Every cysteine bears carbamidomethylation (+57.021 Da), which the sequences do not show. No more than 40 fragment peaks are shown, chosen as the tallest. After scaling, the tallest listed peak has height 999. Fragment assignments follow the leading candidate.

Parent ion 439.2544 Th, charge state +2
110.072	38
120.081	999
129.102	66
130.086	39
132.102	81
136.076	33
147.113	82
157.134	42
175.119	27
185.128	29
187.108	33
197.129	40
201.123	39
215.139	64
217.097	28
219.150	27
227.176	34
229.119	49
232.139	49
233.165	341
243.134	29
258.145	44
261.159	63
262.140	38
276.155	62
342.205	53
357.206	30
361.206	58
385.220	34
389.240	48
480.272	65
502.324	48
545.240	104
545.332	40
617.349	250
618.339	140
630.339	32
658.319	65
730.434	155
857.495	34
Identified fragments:
- imm. F, 120.081
- a2, 233.165
- y5, 617.349
- y6, 730.434
- y1, 147.113
- y1-H2O, 129.102
- internal-LE-CO, 215.139
- b2, 261.159
- y2, 276.155
- internal-LDL, 342.205
- internal-LD, 229.119
- y3, 389.240
- y4, 502.324
- y2-H2O, 258.145
- internal-LD-CO, 201.123
- y1-NH3, 130.086
- internal-LL, 227.176
- y6-NH3(2+), 357.206
- internal-LE, 243.134
Matches:
- FLDLLEK, near certain, 99%
Modified residues: none
Monoisotopic mass: 876.4957 Da
Bonds covered: 6 of 6
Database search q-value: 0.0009
Measured neutral mass: 876.494 Da
Order not shown by the fragments: none

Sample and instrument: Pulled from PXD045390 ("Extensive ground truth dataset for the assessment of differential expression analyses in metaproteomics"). Proteins were digested with trypsin. Peptides were fragmented with HCD and the spectra were recorded on Orbitrap Exploris 480.